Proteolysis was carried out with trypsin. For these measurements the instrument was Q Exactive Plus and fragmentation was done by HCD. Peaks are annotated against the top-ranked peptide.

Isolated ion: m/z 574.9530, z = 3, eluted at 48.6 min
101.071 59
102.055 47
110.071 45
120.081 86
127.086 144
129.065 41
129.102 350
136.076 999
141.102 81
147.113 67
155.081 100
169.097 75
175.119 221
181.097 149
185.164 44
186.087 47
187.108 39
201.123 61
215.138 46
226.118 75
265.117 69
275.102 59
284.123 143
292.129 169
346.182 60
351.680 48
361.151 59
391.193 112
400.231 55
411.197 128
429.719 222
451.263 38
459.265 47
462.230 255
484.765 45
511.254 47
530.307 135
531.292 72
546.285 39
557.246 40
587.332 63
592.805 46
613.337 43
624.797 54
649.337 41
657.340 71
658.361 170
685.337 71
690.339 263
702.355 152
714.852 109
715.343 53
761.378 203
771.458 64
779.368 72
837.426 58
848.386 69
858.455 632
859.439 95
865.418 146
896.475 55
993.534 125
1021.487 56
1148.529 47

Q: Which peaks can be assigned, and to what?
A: {"y(1) +R": 175.119, "y(3) +SE": 391.193, "y(4) +A": 462.230, "y(6) +DL": 690.339, "y(7) +A": 761.378, "y(8)++ +P": 429.719, "y(9) +Y": 1021.487, "y(9)++": 511.254, "b(6)": 702.355, "b(6)++": 351.680, "b(7) +Y": 865.418, "b(10) +PAD": 1148.529, "b(7)-NH3": 848.386, "a(7)": 837.426, "PAD internal": 284.123, "PQGQ internal": 411.197, "imm. Q": 101.071, "imm. E": 102.055, "imm. Y": 136.076}

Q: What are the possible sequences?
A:
1. KYPQGQYPADLASER (0.99)

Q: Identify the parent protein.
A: CG-1 domain-containing protein (AXG93_3016s1380, A0A176WCI9), residues 951 to 965.

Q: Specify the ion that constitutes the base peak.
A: The m/z 136.076 peak is imm. Y, meaning the immonium ion of tyrosine.